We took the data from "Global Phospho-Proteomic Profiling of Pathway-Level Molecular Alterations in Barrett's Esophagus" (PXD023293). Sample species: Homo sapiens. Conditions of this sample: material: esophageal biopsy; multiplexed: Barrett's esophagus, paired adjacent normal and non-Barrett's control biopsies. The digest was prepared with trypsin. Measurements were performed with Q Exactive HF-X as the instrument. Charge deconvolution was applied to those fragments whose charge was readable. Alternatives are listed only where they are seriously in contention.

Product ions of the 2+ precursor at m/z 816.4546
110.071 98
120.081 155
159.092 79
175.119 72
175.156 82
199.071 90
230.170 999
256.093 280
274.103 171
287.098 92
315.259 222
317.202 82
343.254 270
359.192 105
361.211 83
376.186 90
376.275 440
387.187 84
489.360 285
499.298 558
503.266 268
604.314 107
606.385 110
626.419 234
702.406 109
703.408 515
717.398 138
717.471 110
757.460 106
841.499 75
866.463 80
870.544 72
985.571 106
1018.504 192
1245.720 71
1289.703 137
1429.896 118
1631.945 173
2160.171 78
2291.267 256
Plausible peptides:
- DTGIFLDLMHLK(+229.16)	99%
Modified residues: a TMT 6/10/11-plex tag on K12 | Elemental formula: C72[13C]4H123N16[15N]O20S | Calculated mass: 1630.8956 Da | Explained intensity: 46% | Bonds covered: 8 of 11 | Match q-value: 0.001 | Residues the ladder does not order: D1-G3, F5-L6
Annotated peaks:
110.07	H immonium
120.08	F immonium
199.07	b2-H2O
230.17	tag ion
256.09	b3-H2O
274.10	b3
359.19	a4
376.19	internal FLD
376.28	y1
387.19	b4
489.36	y2
626.42	y3
757.46	y4
870.54	y5
985.57	y6
1245.72	y8